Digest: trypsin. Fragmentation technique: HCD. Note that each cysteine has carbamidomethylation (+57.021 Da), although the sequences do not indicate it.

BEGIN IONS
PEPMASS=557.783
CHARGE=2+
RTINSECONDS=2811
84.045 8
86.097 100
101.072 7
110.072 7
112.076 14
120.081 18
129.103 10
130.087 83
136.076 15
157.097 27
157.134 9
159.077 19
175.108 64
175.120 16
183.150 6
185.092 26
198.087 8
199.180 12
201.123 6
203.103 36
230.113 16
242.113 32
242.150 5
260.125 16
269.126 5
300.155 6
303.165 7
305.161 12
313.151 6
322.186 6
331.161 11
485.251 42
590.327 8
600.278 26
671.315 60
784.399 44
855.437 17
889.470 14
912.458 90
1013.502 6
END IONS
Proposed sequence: TTGALADYFR (confidence 99%)
Cleavages seen: 9 of 9
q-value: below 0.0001
Precursor neutral mass: 1113.551 Da
Residues whose order the peaks leave open: none
Peak assignments:
- 86.10: immonium L/I
- 120.08: immonium F
- 136.08: immonium Y
- 159.08: int. TG
- 175.11: a2
- 175.12: y1
- 185.09: b2-H2O
- 203.10: b2
- 230.11: int. TGA
- 242.11: b3-H2O
- 242.15: int. GAL
- 260.13: b3
- 300.16: int. LAD
- 303.17: a4
- 305.16: y2-NH3
- 313.15: b4-H2O
- 322.19: y2
- 331.16: b4
- 485.25: y3
- 600.28: y4
- 671.32: y5
- 784.40: y6
- 855.44: y7
- 912.46: y8
- 1013.50: y9